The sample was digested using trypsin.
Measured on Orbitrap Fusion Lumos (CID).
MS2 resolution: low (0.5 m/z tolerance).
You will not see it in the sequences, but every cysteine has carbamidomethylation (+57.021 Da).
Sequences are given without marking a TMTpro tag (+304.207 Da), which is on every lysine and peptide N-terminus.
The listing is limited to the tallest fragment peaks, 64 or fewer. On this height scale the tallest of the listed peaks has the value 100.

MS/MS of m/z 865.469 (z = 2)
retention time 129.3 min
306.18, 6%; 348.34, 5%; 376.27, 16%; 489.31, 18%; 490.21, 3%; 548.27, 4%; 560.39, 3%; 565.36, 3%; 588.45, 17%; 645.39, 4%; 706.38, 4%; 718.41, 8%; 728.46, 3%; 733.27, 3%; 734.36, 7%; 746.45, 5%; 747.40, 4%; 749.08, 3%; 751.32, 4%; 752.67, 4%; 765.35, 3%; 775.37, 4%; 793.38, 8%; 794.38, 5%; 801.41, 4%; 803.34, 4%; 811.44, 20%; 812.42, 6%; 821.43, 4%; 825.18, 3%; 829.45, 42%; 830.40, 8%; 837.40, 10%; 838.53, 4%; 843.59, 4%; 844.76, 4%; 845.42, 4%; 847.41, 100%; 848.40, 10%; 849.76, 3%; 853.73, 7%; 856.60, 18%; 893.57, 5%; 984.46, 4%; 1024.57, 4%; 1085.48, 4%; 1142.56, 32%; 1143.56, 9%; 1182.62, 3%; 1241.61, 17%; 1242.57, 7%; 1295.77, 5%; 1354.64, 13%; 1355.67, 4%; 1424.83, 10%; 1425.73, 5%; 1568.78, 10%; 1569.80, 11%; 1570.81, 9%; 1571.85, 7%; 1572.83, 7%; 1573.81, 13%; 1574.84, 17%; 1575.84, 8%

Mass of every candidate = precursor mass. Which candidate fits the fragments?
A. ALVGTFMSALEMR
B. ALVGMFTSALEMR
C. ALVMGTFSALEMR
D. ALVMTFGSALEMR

Candidate A, ALVGTFMSALEMR. Match counts for b and y ions: 19 for A, 15 for B, 14 for C and 13 for D.

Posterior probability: 99%
Annotated peaks: 306.18 is y2 | 348.34 is a1 | 376.27 is b1 | 489.31 is b2 | 490.21 is b2 13C | 548.27 is y4 | 560.39 is a3 | 588.45 is b3 | 645.39 is b4 | 706.38 is y6 | 718.41 is a5 | 728.46 is b5-H2O | 746.45 is b5 | 837.40 is y7 | 838.53 is y7 13C | 856.60 is p-H2O 2+ | 893.57 is b6 | 984.46 is y8 | 1024.57 is b7 | 1085.48 is y9 | 1142.56 is y10 | 1143.56 is y10 13C | 1182.62 is b9 | 1241.61 is y11 | 1242.57 is y11 13C | 1295.77 is b10 | 1354.64 is y12 | 1355.67 is y12 13C | 1424.83 is b11 | 1425.73 is b11 13C